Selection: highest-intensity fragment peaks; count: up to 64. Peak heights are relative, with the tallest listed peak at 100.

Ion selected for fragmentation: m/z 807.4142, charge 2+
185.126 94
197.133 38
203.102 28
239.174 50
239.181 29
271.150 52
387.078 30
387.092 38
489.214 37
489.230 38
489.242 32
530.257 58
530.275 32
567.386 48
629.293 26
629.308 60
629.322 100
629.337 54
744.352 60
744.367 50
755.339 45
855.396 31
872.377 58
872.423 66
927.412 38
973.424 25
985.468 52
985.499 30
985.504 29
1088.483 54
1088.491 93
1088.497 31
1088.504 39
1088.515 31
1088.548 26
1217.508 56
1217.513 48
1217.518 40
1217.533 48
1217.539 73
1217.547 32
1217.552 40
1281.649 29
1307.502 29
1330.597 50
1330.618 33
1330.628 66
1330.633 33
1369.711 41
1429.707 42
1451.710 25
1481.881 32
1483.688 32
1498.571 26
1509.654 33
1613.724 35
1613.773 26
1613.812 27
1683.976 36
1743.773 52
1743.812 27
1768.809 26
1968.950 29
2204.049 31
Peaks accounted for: 185.126 b2; 530.257 y4; 629.322 y5; 629.337 b6; 744.352 y6; 855.396 y7-NH3; 872.423 y7; 985.499 y8; 985.504 b9; 1088.504 y9; 1217.547 y10; 1330.633 y11; 1369.711 b12; 1429.707 y12; 1483.688 y13-NH3; 1613.812 parent
Assignment: LAVLECLQDVREPE (99%)
Modified residues: none | Molecular formula: C69H116N18O24S | Monoisotopic mass: 1612.8131 Da | Error: +0.5 ppm | Share of listed intensity explained: 28% | Cleavages seen: 10 of 13 | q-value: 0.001 | Protein match: Golgi apparatus protein 1 (GLG1, Q92896) | Protein positions: 135-148

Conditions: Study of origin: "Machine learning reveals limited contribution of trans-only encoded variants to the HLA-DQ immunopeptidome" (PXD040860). The sample was sourced from Homo sapiens. The peptides were measured without protease digestion. The measurements were made on TripleTOF 5600.